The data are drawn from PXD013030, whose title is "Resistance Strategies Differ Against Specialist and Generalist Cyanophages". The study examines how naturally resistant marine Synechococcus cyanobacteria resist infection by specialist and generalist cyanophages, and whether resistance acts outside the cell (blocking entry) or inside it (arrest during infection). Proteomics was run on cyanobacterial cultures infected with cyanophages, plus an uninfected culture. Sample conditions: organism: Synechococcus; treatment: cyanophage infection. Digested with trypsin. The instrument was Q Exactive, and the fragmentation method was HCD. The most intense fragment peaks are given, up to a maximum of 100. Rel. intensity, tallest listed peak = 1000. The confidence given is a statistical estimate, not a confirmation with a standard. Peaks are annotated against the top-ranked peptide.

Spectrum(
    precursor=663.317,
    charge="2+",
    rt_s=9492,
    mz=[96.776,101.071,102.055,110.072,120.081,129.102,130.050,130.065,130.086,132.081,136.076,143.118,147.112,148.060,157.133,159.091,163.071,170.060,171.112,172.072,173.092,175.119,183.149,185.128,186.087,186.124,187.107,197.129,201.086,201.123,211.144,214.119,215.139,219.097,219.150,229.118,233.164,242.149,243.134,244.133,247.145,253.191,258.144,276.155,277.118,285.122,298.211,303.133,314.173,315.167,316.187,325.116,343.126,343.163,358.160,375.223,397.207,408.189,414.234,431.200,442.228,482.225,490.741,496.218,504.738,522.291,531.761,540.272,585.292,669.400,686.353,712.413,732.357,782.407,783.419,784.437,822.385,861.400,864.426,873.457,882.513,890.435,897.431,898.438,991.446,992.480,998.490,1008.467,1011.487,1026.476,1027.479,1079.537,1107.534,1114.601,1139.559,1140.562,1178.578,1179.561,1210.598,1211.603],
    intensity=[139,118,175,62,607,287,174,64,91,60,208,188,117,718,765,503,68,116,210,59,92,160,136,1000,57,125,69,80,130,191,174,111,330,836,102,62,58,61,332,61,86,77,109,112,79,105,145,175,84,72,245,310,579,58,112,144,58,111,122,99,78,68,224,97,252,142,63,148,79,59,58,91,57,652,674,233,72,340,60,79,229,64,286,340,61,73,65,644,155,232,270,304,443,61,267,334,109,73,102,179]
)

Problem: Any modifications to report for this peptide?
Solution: No modifications to list.

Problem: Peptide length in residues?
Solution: Residue count: 10.

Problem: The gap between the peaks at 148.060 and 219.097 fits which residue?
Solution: The match is alanine (A): gap 71.037, residue mass 71.037.

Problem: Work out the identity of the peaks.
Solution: 148.060: y1+ +E, 219.097: y2+ +A, 1011.487: y8+, 585.292: b4+, 732.357: b5+ +F, 861.400: b6+ +E, 431.200: b6++, 1008.467: b7+ +F, 504.738: b7++, 1107.534: b8+ +V, 1178.578: b9+ +A, 130.050: y1-H2O+, 201.086: y2-H2O+, 991.446: b7-NH3+, 496.218: b7-NH3++, 1079.537: a8+, 101.071: immonium Q, 102.055: immonium E, 120.081: immonium F, 159.091: immonium W

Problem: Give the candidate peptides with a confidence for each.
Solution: WQNRFEFVAE
Est. probability: 99%

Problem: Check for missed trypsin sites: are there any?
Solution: 1: after R4.